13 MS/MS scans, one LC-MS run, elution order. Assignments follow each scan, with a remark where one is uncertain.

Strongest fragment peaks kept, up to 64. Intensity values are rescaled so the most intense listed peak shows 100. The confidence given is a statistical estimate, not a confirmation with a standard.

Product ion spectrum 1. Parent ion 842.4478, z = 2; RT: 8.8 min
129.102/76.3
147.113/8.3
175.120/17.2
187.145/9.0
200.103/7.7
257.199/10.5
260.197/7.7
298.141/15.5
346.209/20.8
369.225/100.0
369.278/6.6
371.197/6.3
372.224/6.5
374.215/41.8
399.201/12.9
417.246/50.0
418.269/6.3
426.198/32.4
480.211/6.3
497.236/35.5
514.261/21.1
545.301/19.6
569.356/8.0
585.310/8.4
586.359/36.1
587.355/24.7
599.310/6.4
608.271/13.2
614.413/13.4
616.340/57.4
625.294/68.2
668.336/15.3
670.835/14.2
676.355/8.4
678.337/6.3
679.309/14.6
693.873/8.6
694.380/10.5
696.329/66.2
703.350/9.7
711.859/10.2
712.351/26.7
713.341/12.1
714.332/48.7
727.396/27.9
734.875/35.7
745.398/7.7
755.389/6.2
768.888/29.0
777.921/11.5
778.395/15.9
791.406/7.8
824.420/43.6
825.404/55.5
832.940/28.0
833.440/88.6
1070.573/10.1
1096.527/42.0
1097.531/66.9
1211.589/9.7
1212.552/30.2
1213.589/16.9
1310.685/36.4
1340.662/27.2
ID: TLKKDPAHDEESALK isolated at M+2
Estimated confidence: 0.55
Ion assignments: y(1) at 147.11; y(2) at 260.20; y(4) at 418.27; y(6) at 676.36; y(10) at 1096.53; b(5) at 586.36; b(13)²⁺ at 711.86; y(1)-H2O at 129.10; a(2) at 187.15; parent-NH3²⁺ at 832.94; parent-NH3²⁺ iso1 at 833.44; y(10) iso1 at 1097.53

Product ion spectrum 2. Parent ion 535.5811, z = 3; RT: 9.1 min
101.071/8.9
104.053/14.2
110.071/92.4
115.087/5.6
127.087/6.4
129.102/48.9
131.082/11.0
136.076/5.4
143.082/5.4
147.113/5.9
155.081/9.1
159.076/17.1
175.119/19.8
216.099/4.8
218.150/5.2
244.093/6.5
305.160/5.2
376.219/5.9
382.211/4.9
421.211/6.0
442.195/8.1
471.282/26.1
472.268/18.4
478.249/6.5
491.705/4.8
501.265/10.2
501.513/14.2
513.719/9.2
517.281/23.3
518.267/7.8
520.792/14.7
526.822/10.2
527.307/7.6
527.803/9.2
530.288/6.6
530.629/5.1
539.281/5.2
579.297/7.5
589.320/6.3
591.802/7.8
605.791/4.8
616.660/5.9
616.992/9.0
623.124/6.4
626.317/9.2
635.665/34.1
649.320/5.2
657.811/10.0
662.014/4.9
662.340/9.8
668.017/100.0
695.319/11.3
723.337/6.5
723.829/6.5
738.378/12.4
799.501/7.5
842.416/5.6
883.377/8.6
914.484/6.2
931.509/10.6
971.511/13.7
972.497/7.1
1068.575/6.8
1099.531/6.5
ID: ASMSQKDTESYSAAK isolated at M+1
Estimated confidence: 0.90
Ion assignments: y(1) at 147.11; y(2) at 218.15; y(4) at 376.22; y(5) at 539.28; y(6) at 626.32; y(10) at 1099.53; y(12)²⁺ at 657.81; y(13)²⁺ at 723.34; b(2) at 159.08; y(1)-H2O at 129.10; y(11)-NH3²⁺ at 605.79; a(2) at 131.08; Q immonium at 101.07; M immonium at 104.05; Y immonium at 136.08

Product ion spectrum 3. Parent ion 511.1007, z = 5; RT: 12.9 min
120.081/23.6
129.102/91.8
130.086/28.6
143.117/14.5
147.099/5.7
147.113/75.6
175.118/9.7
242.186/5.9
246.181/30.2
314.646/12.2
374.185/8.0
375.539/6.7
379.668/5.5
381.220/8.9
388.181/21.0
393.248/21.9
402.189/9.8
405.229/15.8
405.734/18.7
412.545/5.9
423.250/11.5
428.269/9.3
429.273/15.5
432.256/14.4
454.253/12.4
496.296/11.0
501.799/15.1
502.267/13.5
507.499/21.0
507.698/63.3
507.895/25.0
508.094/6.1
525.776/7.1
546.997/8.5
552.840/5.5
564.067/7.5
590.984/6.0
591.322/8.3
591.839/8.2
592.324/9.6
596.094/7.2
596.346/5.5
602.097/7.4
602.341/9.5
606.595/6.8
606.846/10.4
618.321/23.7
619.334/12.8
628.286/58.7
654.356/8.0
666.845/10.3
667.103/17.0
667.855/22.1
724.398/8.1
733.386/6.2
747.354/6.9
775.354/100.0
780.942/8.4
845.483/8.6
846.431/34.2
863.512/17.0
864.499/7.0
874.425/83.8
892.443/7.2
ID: GLKKEDIEHGQVIIKPGTVKPHK
Estimated confidence: 0.40
Ion assignments: y(1) at 147.11; y(3) at 381.22; y(8) at 863.51; y(8)²⁺ at 432.26; y(10)²⁺ at 552.84; y(15)³⁺ at 547.00; b(9)²⁺ at 525.78; b(11)²⁺ at 618.32; b(11)³⁺ at 412.55; b(12)²⁺ at 667.86; b(13)²⁺ at 724.40; b(14)²⁺ at 780.94; y(1)-H2O at 129.10; y(1)-NH3 at 130.09; y(8)-H2O at 845.48; y(8)-H2O²⁺ at 423.25; b(6)-NH3 at 654.36; a(2) at 143.12; parent-H2O⁵⁺ at 507.50; parent-NH3⁵⁺ at 507.70; parent-NH3⁵⁺ iso1 at 507.90; parent-NH3⁵⁺ iso2 at 508.09

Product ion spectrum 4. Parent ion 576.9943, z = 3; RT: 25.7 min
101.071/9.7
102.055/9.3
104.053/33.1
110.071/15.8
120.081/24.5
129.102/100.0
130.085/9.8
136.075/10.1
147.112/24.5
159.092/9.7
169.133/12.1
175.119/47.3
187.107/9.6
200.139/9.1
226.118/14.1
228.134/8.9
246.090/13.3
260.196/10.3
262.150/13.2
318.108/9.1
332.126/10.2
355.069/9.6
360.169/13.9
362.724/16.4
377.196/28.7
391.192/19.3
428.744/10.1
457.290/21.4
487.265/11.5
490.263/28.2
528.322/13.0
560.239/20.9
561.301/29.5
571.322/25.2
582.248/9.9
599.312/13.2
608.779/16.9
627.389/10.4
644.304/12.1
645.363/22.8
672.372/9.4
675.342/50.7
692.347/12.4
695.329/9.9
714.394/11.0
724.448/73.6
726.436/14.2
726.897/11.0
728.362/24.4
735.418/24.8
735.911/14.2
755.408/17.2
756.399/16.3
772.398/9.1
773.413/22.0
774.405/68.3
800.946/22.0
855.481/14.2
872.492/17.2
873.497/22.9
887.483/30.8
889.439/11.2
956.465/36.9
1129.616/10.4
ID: KEFPGLTVMPVAPGKR isolated at M+2
Estimated confidence: 0.99
Ion assignments: y(1) at 175.12; y(4) at 457.29; y(5) at 528.32; y(6) at 627.39; y(7) at 724.45; y(7)²⁺ at 362.72; y(8) at 855.48; y(14)²⁺ at 735.42; b(6) at 672.37; b(7) at 773.41; b(8) at 872.49; y(14)-NH3²⁺ at 726.90; b(7)-H2O at 755.41; b(7)-NH3 at 756.40; APG internal at 226.12; E immonium at 102.06; M immonium at 104.05; F immonium at 120.08; b(8) iso1 at 873.50

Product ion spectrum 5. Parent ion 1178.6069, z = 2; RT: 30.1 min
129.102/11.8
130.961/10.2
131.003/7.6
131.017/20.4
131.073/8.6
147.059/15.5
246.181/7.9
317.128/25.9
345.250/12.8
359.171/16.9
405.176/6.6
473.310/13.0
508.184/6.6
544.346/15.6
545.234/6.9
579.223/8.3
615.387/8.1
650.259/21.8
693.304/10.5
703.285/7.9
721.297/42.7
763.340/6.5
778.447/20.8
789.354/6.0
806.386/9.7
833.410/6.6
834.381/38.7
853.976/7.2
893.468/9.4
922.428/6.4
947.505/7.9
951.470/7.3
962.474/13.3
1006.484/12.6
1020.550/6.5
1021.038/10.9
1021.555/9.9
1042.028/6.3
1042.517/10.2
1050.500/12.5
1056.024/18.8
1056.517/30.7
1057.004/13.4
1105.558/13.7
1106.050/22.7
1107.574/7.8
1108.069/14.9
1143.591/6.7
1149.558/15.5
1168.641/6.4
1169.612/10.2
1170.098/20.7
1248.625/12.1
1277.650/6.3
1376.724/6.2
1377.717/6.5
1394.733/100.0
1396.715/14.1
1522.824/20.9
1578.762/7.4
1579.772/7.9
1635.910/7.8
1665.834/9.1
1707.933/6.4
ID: AAC[Propionamide]FGEALKPEFKDYAAQVVK
Estimated confidence: 0.75
Ion assignments: y(2) at 246.18; y(3) at 345.25; y(4) at 473.31; y(5) at 544.35; y(6) at 615.39; y(7) at 778.45; y(8) at 893.47; y(10) at 1168.64; y(12) at 1394.73; y(13) at 1522.82; y(14) at 1635.91; y(15)²⁺ at 853.98; y(18)²⁺ at 1020.55; y(19)²⁺ at 1107.57; b(3) at 317.13; b(6) at 650.26; b(7) at 721.30; b(8) at 834.38; b(9) at 962.47; b(14) at 1578.76; b(18)²⁺ at 1006.48; b(19)²⁺ at 1056.02; b(20)²⁺ at 1105.56; y(1)-H2O at 129.10; y(12)-H2O at 1376.72; y(12)-NH3 at 1377.72; b(7)-H2O at 703.29; a(7) at 693.30; a(8) at 806.39; parent-NH3²⁺ at 1170.10; FGEA internal at 405.18; C[Propionamide]FGE internal at 508.18; b(19)²⁺ iso1 at 1056.52; y(19)²⁺ iso1 at 1108.07; b(14) iso1 at 1579.77

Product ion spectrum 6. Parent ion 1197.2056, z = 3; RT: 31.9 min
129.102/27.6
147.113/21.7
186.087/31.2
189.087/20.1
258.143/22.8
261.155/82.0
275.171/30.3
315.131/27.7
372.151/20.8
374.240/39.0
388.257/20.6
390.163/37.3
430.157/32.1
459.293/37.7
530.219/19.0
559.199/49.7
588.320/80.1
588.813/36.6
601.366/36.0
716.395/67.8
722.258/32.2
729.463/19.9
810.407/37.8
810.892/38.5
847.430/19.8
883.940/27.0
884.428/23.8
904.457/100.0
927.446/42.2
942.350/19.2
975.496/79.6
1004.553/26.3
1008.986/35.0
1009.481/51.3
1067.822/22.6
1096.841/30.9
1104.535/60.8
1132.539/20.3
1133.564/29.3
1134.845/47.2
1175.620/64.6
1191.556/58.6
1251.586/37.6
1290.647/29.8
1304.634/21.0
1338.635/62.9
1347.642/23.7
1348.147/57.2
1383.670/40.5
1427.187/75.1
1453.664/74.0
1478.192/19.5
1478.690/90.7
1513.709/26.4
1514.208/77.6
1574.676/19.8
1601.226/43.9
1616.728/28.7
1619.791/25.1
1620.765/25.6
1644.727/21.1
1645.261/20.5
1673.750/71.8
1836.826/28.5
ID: STNSC[Propionamide]ACSASTDKFVYSFGGGSADGNGSMKNLLGGK
Estimated confidence: 0.40
Ion assignments: y(1) at 147.11; y(3) at 261.16; y(4) at 374.24; y(6) at 601.37; y(7) at 729.46; y(10) at 1004.55; y(12) at 1175.62; y(12)²⁺ at 588.32; y(13) at 1290.65; y(18) at 1619.79; y(18)²⁺ at 810.41; y(19)²⁺ at 883.94; y(20)²⁺ at 927.45; y(21)²⁺ at 1008.99; y(27)²⁺ at 1347.64; y(30)²⁺ at 1478.19; y(31)²⁺ at 1513.71; b(2) at 189.09; b(4) at 390.16; y(1)-H2O at 129.10; y(20)-NH3 at 1836.83; y(27)-H2O²⁺ at 1338.64; b(4)-H2O at 372.15; y(21)²⁺ iso1 at 1009.48; y(27)²⁺ iso1 at 1348.15; y(31)²⁺ iso1 at 1514.21

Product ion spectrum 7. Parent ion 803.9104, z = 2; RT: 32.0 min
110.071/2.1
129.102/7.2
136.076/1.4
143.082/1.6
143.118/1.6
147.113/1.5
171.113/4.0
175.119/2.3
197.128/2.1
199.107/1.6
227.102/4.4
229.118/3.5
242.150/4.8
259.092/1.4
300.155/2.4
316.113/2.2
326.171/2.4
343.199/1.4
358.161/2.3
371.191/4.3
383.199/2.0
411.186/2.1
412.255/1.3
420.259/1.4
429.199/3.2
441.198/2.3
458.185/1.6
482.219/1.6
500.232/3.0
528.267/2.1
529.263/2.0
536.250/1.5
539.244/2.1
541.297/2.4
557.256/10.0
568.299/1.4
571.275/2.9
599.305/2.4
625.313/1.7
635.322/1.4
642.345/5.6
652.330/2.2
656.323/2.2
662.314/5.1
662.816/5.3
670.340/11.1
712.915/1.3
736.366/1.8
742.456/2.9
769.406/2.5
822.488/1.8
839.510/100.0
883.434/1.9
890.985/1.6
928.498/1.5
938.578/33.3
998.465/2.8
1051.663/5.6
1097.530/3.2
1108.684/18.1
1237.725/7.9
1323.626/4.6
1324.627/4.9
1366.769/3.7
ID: VAIPEVDFTVQC[Propionamide]SK
Estimated confidence: 0.40
Ion assignments: y(1) at 147.11; y(4) at 536.25; y(5) at 635.32; y(6) at 736.37; y(7) at 883.43; y(8) at 998.47; y(9) at 1097.53; y(11) at 1323.63; y(11)²⁺ at 662.31; b(2) at 171.11; y(1)-H2O at 129.10; a(2) at 143.12; y(11)²⁺ iso1 at 662.82; y(11) iso1 at 1324.63

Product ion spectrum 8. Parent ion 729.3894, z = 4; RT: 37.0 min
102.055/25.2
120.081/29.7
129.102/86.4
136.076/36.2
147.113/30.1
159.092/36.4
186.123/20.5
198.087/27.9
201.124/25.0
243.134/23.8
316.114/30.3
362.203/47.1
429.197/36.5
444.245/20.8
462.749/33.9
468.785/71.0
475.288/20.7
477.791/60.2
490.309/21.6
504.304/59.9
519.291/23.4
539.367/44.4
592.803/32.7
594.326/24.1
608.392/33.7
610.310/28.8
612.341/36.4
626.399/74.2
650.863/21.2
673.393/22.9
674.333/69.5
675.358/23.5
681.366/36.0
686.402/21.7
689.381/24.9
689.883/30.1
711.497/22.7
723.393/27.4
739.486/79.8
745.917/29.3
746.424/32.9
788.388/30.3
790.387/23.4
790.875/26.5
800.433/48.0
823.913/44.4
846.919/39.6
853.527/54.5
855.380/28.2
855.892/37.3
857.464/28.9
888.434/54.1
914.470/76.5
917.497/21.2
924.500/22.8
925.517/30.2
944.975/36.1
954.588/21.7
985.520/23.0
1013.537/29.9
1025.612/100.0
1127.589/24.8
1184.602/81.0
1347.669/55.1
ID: RLGVISINTAIEADIYGNVNSTHIGGTK isolated at M+1
Estimated confidence: 0.50
Competing matches: RLGVISINTAIEADLYGNVNSTHIGGTK isolated at M+1 (0.50)
I/L variants: identical fragment masses.
Ion assignments, taking the likeliest candidate: y(1) at 147.11; y(4) at 362.20; y(5) at 475.29; y(6) at 612.34; y(8) at 800.43; y(9) at 914.47; y(10) at 1013.54; y(11) at 1127.59; y(12) at 1184.60; y(12)²⁺ at 592.80; y(13) at 1347.67; y(13)²⁺ at 674.33; y(15)²⁺ at 788.39; y(16)²⁺ at 823.91; y(17)²⁺ at 888.43; y(18)²⁺ at 944.98; b(5) at 539.37; b(6) at 626.40; b(7) at 739.49; b(8) at 853.53; b(9)²⁺ at 477.79; b(10) at 1025.61; y(1)-H2O at 129.10; b(6)-H2O at 608.39; b(9)-H2O²⁺ at 468.79; b(10)-H2O²⁺ at 504.30; IS internal at 201.12; IE internal at 243.13; EAD internal at 316.11; IEAD internal at 429.20; E immonium at 102.06; Y immonium at 136.08

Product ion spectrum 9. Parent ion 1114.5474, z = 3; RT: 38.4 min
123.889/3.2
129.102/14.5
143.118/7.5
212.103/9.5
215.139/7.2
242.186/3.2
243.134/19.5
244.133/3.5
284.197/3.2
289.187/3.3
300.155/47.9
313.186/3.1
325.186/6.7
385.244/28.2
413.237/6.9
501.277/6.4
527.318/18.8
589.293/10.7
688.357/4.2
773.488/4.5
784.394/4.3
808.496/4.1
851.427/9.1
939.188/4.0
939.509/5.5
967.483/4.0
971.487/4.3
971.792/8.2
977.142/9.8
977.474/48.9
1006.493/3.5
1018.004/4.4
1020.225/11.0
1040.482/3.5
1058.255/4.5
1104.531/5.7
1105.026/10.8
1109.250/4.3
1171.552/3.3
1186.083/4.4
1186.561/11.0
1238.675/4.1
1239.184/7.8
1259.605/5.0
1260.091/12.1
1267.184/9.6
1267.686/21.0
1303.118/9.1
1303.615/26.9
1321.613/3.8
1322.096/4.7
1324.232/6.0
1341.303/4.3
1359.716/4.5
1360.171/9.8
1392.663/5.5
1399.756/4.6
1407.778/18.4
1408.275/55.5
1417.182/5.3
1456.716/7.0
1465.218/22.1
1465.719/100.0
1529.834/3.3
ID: LEGIPNLSFYC[Propionamide]TGGHFDREALVYVGQDAAK
Estimated confidence: 0.30
Ion assignments: y(3) at 289.19; y(6) at 589.29; y(7) at 688.36; y(8) at 851.43; y(21)²⁺ at 1186.08; y(22)²⁺ at 1259.61; y(23)²⁺ at 1303.12; y(26)²⁺ at 1465.22; b(2) at 243.13; b(3) at 300.16; b(4) at 413.24; b(19)²⁺ at 1104.53; y(1)-H2O at 129.10; y(26)-NH3²⁺ at 1456.72; b(12)-NH3 at 1392.66; a(2) at 215.14; a(4) at 385.24; ALV internal at 284.20; IPN internal at 325.19; b(19)²⁺ iso1 at 1105.03; y(23)²⁺ iso1 at 1303.62

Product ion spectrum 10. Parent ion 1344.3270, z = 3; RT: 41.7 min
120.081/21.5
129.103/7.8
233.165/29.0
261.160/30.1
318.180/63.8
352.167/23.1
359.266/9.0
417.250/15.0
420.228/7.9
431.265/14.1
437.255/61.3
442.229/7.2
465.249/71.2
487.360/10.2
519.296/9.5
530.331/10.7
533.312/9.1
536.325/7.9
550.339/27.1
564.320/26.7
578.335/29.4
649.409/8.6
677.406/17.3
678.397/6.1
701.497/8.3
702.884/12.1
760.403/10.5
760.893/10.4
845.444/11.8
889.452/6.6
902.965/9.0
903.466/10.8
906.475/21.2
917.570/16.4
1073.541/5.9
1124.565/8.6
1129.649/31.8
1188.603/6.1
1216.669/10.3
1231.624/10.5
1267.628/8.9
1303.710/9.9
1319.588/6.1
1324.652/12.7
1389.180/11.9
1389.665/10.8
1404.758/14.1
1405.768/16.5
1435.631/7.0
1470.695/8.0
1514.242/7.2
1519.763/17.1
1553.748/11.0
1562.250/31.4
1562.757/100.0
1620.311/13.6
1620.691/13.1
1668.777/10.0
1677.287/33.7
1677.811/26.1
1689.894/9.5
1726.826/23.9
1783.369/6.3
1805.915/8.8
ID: LFGFIVNDPSYENASQTNN[Deamidated]IDGIDTSSPDSETLKVLK isolated at M+1
Estimated confidence: 0.40
Competing matches: LFGFIVNDPSYENASQTN[Deamidated]NIDGIDTSSPDSETLKVLK isolated at M+1 (0.40)
Ion assignments, taking the likeliest candidate: y(3) at 359.27; y(4) at 487.36; y(6) at 701.50; y(8) at 917.57; y(10) at 1129.65; y(11) at 1216.67; y(12) at 1303.71; y(13) at 1404.76; y(13)²⁺ at 702.88; y(14) at 1519.76; y(14)²⁺ at 760.40; y(16) at 1689.89; y(16)²⁺ at 845.44; y(17)²⁺ at 902.97; y(21)²⁺ at 1124.57; y(22)²⁺ at 1188.60; y(24)²⁺ at 1267.63; y(25)²⁺ at 1324.65; y(26)²⁺ at 1389.18; y(27)²⁺ at 1470.70; y(28)²⁺ at 1514.24; y(29)²⁺ at 1562.76; y(31)²⁺ at 1677.29; y(32)²⁺ at 1726.83; y(33)²⁺ at 1783.37; b(2) at 261.16; b(3) at 318.18; b(4) at 465.25; b(5) at 578.34; b(6) at 677.41; b(8) at 906.48; y(1)-H2O at 129.10; y(29)-H2O²⁺ at 1553.75; y(31)-NH3²⁺ at 1668.78; b(8)-NH3 at 889.45; b(10)-NH3 at 1073.54; a(2) at 233.17; a(4) at 437.26; a(5) at 550.34; a(6) at 649.41; FGF internal at 352.17; GFIV internal at 417.25; IVND internal at 442.23; F immonium at 120.08; y(17)²⁺ iso1 at 903.47; y(13) iso1 at 1405.77

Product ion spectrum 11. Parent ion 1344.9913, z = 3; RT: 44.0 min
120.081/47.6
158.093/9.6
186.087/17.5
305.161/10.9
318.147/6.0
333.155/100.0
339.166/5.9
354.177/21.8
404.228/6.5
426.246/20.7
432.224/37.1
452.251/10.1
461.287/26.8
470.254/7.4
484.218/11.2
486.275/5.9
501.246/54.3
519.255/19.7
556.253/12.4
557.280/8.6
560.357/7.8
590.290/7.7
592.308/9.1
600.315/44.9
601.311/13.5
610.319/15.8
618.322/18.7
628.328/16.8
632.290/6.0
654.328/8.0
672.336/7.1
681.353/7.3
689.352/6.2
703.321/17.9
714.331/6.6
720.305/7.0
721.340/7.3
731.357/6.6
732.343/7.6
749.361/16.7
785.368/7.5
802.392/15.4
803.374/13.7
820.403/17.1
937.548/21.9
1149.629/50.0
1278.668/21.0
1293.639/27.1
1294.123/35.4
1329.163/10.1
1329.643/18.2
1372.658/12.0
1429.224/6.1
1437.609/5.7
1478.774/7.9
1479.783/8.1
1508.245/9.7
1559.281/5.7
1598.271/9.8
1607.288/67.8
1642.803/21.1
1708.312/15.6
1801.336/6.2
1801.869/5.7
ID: NAFVSVMAPTGTISAPLGC[Propionamide]YDEGTTSIEPDYTLVKWK
Estimated confidence: 0.60
Ion assignments: y(3) at 461.29; y(4) at 560.36; y(7) at 937.55; y(9) at 1149.63; y(10) at 1278.67; y(12) at 1478.77; y(22)²⁺ at 1293.64; y(24)²⁺ at 1372.66; y(27)²⁺ at 1508.25; y(29)²⁺ at 1607.29; y(30)²⁺ at 1642.80; y(31)²⁺ at 1708.31; b(2) at 186.09; b(3) at 333.16; b(4) at 432.22; b(5) at 519.26; b(6) at 618.32; b(7) at 749.36; b(8) at 820.40; y(29)-H2O²⁺ at 1598.27; b(5)-H2O at 501.25; b(6)-H2O at 600.32; b(7)-H2O at 731.36; b(7)-NH3 at 732.34; b(8)-H2O at 802.39; b(8)-NH3 at 803.37; a(2) at 158.09; a(3) at 305.16; a(4) at 404.23; SVM internal at 318.15; PDYTLV internal at 689.35; PLGC[Propionamide]YD internal at 720.31; F immonium at 120.08; y(12) iso1 at 1479.78

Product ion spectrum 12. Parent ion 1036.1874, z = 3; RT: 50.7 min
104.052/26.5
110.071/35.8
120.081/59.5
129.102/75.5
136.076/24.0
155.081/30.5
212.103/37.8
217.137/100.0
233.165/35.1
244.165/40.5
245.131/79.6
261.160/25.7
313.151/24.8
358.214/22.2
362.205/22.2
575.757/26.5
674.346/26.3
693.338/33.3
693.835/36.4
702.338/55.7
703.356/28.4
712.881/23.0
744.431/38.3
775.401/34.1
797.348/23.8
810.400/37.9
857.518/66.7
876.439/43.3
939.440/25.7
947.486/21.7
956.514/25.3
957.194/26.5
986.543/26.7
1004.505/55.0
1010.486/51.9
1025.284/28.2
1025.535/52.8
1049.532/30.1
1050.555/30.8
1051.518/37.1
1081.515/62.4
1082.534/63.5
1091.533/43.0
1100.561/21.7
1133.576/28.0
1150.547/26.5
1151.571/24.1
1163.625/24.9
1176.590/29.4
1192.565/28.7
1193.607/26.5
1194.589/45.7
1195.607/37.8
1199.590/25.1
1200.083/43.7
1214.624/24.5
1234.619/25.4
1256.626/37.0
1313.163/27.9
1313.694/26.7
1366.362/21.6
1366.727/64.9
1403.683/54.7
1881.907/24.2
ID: LMEKADTFLIGGAMANTFLAAEGYDLGASK isolated at M+1
Estimated confidence: 0.85
Ion assignments: y(4) at 362.21; y(8) at 810.40; y(9) at 939.44; y(10) at 1010.49; y(11) at 1081.52; y(12) at 1194.59; b(2) at 245.13; b(9) at 1049.53; b(13)²⁺ at 674.35; b(15)²⁺ at 775.40; y(1)-H2O at 129.10; y(12)-H2O at 1176.59; y(23)-NH3²⁺ at 1150.55; b(19)-NH3²⁺ at 1004.51; a(2) at 217.14; M immonium at 104.05; F immonium at 120.08; Y immonium at 136.08

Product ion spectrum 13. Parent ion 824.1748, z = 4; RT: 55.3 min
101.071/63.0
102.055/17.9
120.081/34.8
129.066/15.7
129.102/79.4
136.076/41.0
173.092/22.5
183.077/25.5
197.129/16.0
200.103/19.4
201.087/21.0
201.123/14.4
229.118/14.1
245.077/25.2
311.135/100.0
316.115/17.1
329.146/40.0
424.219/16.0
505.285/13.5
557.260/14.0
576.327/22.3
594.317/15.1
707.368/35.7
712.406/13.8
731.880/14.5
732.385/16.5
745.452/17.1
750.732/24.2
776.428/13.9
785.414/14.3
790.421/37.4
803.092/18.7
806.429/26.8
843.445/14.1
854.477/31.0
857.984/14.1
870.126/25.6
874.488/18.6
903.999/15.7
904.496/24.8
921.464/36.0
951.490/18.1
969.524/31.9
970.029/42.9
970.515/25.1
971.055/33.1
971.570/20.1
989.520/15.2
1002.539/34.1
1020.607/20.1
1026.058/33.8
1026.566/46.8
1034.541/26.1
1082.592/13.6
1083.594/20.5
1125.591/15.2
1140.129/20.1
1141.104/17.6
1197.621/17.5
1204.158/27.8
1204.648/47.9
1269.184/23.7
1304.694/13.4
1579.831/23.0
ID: EAQLDEAEGADILMVKPATLYLDVMAAMRK isolated at M+1
Estimated confidence: 0.99
Ion assignments: y(4) at 505.29; y(5) at 576.33; y(6) at 707.37; y(7) at 806.43; y(8) at 921.46; y(9) at 1034.54; y(10) at 1197.62; y(14) at 1579.83; y(14)²⁺ at 790.42; y(15)²⁺ at 854.48; y(16)²⁺ at 904.00; y(17)²⁺ at 969.52; y(18)²⁺ at 1026.06; y(19)²⁺ at 1082.59; y(20)²⁺ at 1140.13; y(22)²⁺ at 1204.16; y(22)³⁺ at 803.09; b(2) at 201.09; b(3) at 329.15; b(5) at 557.26; y(1)-H2O at 129.10; b(2)-H2O at 183.08; b(3)-H2O at 311.14; b(4)-H2O at 424.22; a(1) at 102.06; a(2) at 173.09; GA internal at 129.07; AQ internal at 200.10; LD-CO internal at 201.12; LD internal at 229.12; DE internal at 245.08; DEA internal at 316.12; Q immonium at 101.07; Y immonium at 136.08; y(16)²⁺ iso1 at 904.50; y(17)²⁺ iso1 at 970.03; y(18)²⁺ iso1 at 1026.57

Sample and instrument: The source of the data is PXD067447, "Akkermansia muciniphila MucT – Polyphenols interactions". The biological source of the sample is Akkermansia muciniphila ATCC BAA-835. Experimental condition: strain: MucT (ATCC BAA-835); material: cells; medium: basal medium; treatment: vehicle control; time: 12 h. Digestion enzyme: trypsin. Fragmentation: HCD; instrument: Orbitrap Exploris 480.